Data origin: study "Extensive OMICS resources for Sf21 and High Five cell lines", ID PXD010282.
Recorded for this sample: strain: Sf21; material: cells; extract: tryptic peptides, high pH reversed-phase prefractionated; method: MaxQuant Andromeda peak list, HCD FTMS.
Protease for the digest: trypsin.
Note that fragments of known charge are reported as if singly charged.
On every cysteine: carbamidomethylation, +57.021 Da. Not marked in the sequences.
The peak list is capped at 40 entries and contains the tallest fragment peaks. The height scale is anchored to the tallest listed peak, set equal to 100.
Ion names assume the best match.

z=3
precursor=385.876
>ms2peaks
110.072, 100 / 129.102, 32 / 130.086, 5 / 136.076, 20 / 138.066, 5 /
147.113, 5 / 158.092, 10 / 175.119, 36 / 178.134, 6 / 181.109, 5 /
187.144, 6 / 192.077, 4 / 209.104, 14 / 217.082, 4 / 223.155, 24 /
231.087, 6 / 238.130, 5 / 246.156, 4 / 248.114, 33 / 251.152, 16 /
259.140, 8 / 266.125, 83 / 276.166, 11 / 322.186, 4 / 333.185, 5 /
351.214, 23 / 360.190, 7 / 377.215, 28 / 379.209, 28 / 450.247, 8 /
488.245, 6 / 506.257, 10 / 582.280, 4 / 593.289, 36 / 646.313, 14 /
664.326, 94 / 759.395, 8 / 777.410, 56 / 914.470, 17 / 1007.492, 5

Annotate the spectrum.
- 110.07: immonium H
- 158.09: y1-NH3
- 175.12: y1
- 181.11: internal AH-CO
- 209.10: internal AH
- 217.08: internal SE
- 223.16: internal HI-CO
- 251.15: internal HI
- 259.14: y2-NH3
- 266.13: internal GAH
- 276.17: y2
- 322.19: internal AHI
- 351.21: a4
- 360.19: y3-NH3
- 377.22: y3
- 379.21: b4
- 488.25: y4-H2O
- 506.26: y4
- 593.29: y5
- 646.31: y6-H2O
- 664.33: y6
- 759.40: y7-H2O
- 777.41: y7
- 914.47: y8

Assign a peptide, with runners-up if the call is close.
LGAHIASETTR
Match probability: 99%
Other possibilities: none found